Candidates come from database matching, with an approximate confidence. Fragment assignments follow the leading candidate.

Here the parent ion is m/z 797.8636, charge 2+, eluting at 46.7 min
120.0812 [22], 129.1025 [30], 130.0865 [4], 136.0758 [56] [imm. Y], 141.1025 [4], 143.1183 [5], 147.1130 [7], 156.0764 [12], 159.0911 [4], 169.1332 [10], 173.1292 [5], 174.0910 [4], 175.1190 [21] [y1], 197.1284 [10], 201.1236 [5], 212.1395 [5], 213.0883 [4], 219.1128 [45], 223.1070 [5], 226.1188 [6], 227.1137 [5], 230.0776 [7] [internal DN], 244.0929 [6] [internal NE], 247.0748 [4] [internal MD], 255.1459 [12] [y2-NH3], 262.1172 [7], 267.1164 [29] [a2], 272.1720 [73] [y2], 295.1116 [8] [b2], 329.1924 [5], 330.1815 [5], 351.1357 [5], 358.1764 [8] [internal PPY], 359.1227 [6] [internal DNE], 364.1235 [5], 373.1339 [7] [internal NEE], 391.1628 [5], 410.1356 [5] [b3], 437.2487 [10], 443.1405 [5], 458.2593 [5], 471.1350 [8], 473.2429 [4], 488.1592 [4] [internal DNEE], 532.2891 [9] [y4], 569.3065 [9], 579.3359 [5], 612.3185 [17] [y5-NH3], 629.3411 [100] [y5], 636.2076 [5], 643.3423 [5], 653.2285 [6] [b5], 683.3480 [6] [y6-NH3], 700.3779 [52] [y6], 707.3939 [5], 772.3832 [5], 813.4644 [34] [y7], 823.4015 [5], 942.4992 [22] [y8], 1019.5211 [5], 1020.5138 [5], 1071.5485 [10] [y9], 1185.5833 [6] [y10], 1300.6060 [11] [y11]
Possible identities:
1. YMDNEEIAPPYPR (confidence 99%)
Chemical formula: C71H103N17O23S; Precursor error: -0.4 ppm; Bond coverage: 10 of 12; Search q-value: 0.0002; Measured neutral mass: 1593.713 Da; Peptide ends: one end was not made by the enzyme; Residues the ladder does not order: Y1-M2, P10-Y11

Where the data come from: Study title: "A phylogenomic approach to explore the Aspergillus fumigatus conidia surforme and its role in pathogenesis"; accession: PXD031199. Sample conditions: material: conidial surface peptides (trypsin shaving); medium: potato dextrose agar. The sample was digested using trypsin. Instrument of acquisition: Q Exactive HF.